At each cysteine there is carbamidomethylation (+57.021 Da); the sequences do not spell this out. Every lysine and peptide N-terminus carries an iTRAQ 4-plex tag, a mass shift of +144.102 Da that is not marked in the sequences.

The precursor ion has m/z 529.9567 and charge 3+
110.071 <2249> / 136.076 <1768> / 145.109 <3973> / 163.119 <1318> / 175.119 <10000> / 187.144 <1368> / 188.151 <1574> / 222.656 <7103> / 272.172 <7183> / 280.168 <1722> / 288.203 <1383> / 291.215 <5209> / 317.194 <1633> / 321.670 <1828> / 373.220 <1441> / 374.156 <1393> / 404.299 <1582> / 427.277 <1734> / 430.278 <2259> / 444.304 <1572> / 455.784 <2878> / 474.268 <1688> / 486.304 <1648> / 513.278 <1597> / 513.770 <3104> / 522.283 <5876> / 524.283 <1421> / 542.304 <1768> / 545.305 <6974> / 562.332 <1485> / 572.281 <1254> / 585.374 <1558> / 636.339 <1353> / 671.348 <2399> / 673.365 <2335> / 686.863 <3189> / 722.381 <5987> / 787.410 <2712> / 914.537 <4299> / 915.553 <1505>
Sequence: ATIDQNLEDLRR
Conf.: 99%
Mods: only the fixed ones
Elemental formula: C63[13C]3H114N21[15N]O23
Explained intensity: 57%
Bond coverage: 9 of 11
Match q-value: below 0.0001
From protein: Apolipoprotein A-IV (Apoa4, P06728)
Position in protein: 210-221
Stretches of unproven order: L7-E8, L10-R11
Fragment ions: 175.119 = y1, 222.656 = y3^2+, 545.305 = b4, 522.283 = y8^2+, 145.109 = whole tag, 686.863 = y11^2+, 513.770 = y8-NH3^2+, 787.410 = b6, 671.348 = y5-NH3, 673.365 = b5, 430.278 = b3, 542.304 = y4-NH3, 427.277 = y3-NH3, 280.168 = y4^2+, 317.194 = b2, 513.278 = y8-H2O^2+, 188.151 = a1, 444.304 = y3, 524.283 = prec-NH3^3+, 636.339 = y10^2+

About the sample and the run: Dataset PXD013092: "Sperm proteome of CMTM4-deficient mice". The sample was taken from Mus musculus. Cmtm4 knockout mice made by CRISPR-Cas9 show male infertility. Sperm proteins from pooled knockout and wild-type mice were compared by iTRAQ-labelled quantitative proteomics. Proteins were digested with trypsin. Analysis was carried out on Q Exactive.